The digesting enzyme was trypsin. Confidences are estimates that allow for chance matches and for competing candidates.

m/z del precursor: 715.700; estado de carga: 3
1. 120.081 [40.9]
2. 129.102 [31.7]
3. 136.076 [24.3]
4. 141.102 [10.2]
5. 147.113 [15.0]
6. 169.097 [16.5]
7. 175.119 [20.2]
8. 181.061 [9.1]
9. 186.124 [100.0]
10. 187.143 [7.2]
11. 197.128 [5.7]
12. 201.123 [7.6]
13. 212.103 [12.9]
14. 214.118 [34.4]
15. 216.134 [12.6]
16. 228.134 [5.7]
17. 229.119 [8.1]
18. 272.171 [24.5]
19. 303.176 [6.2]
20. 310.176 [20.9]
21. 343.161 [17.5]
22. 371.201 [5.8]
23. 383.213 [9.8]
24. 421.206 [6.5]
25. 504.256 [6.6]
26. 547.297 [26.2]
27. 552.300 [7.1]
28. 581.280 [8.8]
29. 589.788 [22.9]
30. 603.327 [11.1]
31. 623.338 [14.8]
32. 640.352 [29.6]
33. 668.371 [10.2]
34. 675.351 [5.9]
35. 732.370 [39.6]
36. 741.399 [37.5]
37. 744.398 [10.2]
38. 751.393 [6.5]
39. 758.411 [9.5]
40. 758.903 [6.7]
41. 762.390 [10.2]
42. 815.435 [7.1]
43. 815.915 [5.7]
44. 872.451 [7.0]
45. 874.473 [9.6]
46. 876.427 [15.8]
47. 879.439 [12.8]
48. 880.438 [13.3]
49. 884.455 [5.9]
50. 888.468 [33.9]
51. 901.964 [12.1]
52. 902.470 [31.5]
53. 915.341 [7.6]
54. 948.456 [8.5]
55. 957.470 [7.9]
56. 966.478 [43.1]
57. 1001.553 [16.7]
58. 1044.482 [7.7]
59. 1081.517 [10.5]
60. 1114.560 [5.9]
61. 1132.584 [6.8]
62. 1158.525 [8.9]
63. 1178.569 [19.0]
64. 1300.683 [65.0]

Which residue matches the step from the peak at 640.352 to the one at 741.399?
They sit 101.047 apart, and that matches threonine (T) (residue mass 101.048).

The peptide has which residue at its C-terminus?
That is arginine (R).

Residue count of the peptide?
It contains 20 residues.

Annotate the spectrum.
175.119	y1+ +R
383.213	y3+ +HA
640.352	y6+ +GSI
741.399	y7+ +T
371.201	y7++
888.468	y8+ +F
1001.553	y9+ +L
1132.584	y10+ +M
1300.683	y12+ +PA
758.411	y14++ +SK
815.915	y15++ +D
901.964	y17++ +TA
966.478	y18++ +E
214.118	b2+ +NV
343.161	b3+ +E
957.470	y18-H2O++
186.124	a2+
141.102	int(PA-CO)
169.097	int(PA)
201.123	int(SI)
216.134	int(SK)
229.119	int(VE)
120.081	imm(F)

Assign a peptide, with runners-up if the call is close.
1. NVETADSKPAMLFTGSIHAR, 0.99
Another precursor seems to contribute: GGLDLTKDDENINSQPFQR/3 at m/z 716.35, with b3+ 228.134, y2+ 303.176, y4+ 547.297, y6+ 762.390, y7+ 876.427, b10+ 1044.482, b11+ 1158.525